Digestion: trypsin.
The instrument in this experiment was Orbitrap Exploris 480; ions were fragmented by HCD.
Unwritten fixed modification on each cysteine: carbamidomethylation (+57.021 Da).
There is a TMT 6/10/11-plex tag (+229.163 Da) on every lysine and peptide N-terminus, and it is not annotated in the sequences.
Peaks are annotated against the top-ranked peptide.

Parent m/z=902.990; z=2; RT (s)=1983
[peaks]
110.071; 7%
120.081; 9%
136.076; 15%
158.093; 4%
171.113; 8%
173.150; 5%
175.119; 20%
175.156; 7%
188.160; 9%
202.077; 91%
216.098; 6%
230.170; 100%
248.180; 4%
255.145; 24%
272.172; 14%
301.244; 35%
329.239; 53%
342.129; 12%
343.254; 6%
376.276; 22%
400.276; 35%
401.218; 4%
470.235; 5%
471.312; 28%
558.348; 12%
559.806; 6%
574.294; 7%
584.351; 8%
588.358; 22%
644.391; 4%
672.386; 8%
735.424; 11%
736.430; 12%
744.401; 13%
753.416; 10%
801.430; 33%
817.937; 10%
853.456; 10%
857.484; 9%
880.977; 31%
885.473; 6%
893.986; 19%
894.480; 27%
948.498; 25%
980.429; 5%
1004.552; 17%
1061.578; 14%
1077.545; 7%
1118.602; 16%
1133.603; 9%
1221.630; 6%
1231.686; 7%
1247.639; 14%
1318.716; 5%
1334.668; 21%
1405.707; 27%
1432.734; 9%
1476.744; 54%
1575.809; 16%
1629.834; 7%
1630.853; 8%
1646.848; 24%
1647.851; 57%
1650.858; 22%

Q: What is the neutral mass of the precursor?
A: 1803.965 Da, from (m/z − 1.00728) × 2.

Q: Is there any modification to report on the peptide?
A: Negative.

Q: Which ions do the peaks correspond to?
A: 120.08 is immonium F; 158.09 is y1-NH3; 171.11 is internal-LG; 175.12 is y1; 216.10 is internal-NT; 230.17 is tag ion; 255.15 is y2-NH3; 272.17 is y2; 301.24 is a1; 329.24 is b1; 400.28 is b2; 470.24 is y4-NH3; 471.31 is b3; 558.35 is b4; 574.29 is y5; 644.39 is a5; 672.39 is b5; 744.40 is y7; 801.43 is b6; 857.48 is y8; 893.99 is parent-H2O^2; 894.48 is parent-NH3^2; 948.50 is b7; 1004.55 is y9; 1061.58 is b8; 1118.60 is b9; 1133.60 is y10; 1231.69 is b10; 1247.64 is y11; 1318.72 is b11; 1334.67 is y12; 1405.71 is y13; 1476.74 is y14; 1630.85 is b14

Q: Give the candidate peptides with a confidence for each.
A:
  VAASNEFLGLSNTPR	99%